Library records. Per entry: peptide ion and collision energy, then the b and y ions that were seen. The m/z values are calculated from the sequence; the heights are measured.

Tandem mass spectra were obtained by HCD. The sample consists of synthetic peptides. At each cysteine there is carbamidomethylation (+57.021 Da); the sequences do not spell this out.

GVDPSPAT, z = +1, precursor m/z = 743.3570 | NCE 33
157.097	9	b2
191.103	3	y2
272.124	9	b3
288.155	100	y3
369.177	8	b4
375.187	8	y4
456.209	8	b5
472.240	26	y5
587.267	6	y6
624.299	3	b7

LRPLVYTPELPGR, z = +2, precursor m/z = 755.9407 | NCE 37
175.119	21	y1
270.192	47	b2
329.193	21	y3
422.258	3	b7(2+)
442.277	41	y4
480.329	3	b4
579.398	7	b5
621.348	3	y11(2+)
668.373	28	y6
699.399	4	y12(2+)
742.461	5	b6
769.420	13	y7
843.509	13	b7
932.484	30	y8
1031.552	18	y9
1069.604	47	b9
1144.636	8	y10
1182.688	12	b10
1241.689	100	y11
1336.762	5	b12

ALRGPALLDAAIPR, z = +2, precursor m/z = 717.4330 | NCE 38
175.119	16	y1
185.128	10	b2
272.172	38	y2
340.216	2	b7(2+)
341.230	25	b3
385.256	4	y3
396.758	3	b8(2+)
398.251	6	b4
454.272	20	b9(2+)
456.293	6	y4
489.790	7	b10(2+)
518.811	1	y10(2+)
525.309	1	b11(2+)
527.330	100	y5
566.341	4	b6
625.372	6	y12(2+)
630.377	1	b13(2+)
642.357	13	y6
679.425	11	b7
681.914	2	y13(2+)
755.441	16	y7
792.509	3	b8
868.525	9	y8
907.536	62	b9
939.562	6	y9
978.573	8	b10
1036.615	16	y10
1049.610	26	b11
1093.636	39	y11
1162.694	12	b12
1259.747	2	b13

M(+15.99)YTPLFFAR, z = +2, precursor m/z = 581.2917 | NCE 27
175.119	2	y1
246.156	4	y2
311.106	63	b2
375.719	10	y6(2+)
393.224	8	y3
412.154	30	b3
426.242	4	y7(2+)
540.293	15	y4
653.377	4	y5
750.430	100	y6
851.477	35	y7
1014.541	5	y8

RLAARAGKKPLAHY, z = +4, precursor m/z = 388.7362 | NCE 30
182.081	29	y1
284.688	7	b5(2+)
300.661	61	y5(2+)
318.210	86	b9(3+)
319.140	39	y2
341.230	4	b3
348.717	12	b7(2+)
350.561	6	b10(3+)
388.256	4	b11(3+)
390.177	25	y3
411.935	7	b12(3+)
412.267	7	b4
412.764	71	b8(2+)
457.621	65	b13(3+)
476.812	100	b9(2+)
503.261	24	y4
581.880	5	b11(2+)
600.314	46	y5
617.399	11	b12(2+)

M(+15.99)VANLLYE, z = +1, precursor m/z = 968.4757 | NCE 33
247.111	49	b2
311.124	11	y2
318.148	49	b3
432.191	58	b4
537.292	1	y4
545.275	100	b5
658.359	12	b6
821.423	6	b7